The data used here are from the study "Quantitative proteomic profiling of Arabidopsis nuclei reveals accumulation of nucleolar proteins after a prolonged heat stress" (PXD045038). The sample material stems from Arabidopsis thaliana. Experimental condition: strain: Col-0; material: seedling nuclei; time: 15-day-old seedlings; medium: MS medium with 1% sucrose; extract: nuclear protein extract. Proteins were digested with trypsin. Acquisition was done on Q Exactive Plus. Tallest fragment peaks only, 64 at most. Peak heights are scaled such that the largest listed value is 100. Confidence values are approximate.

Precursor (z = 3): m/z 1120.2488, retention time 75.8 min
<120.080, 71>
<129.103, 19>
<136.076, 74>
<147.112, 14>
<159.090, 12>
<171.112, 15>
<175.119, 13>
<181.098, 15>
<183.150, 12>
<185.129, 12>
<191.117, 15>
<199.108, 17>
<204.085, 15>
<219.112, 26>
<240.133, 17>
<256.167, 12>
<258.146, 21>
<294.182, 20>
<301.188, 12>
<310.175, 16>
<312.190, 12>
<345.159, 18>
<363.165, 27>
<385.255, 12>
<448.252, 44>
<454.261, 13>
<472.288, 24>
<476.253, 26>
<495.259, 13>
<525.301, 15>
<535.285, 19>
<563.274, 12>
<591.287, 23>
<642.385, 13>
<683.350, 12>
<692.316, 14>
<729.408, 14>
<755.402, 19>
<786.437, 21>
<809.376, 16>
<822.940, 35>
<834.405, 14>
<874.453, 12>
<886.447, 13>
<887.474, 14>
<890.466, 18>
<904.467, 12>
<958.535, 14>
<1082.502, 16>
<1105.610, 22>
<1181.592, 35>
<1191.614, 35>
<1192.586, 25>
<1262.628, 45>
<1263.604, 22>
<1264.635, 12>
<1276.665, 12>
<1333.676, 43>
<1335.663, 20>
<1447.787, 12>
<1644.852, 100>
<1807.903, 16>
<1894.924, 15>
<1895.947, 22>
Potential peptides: {"FASGISM[Oxidation]VTSLALAVSYPTLAAAPHMFINAYK": 0.99}
PTMs: oxidation on M7; Elemental formula: C155H240N36O43S2; Calculated mass: 3357.7141 Da; Precursor mass error: +3.1 ppm; Bonds covered: 17 of 31; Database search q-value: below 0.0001; Observed mass: 3357.725 Da
Peak annotations:
  120.080 imm(F)
  129.103 y1-H2O
  136.076 imm(Y)
  147.112 y1
  171.112 int(GI)
  181.098 int(PT-H2O)
  185.129 int(LA)
  191.117 a2
  199.108 int(PT)
  219.112 b2
  240.133 int(AAP)
  256.167 int(ALA)
  258.146 int(SGI)
  294.182 int(PTL-H2O)
  310.175 y2
  312.190 int(PTL)
  345.159 b4-H2O
  363.165 b4
  448.252 a5
  454.261 int(PTLAA)
  476.253 b5
  495.259 y4
  525.301 int(PTLAAA)
  535.285 a6
  563.274 b6
  692.316 b7-H2O
  755.402 y6
  809.376 b8
  822.940 y15++
  886.447 y7
  904.467 y16++
  1181.592 b12
  1191.614 y10
  1262.628 y11
  1276.665 b13-H2O
  1333.676 y12
  1644.852 y15
  1807.903 y16
  1894.924 y17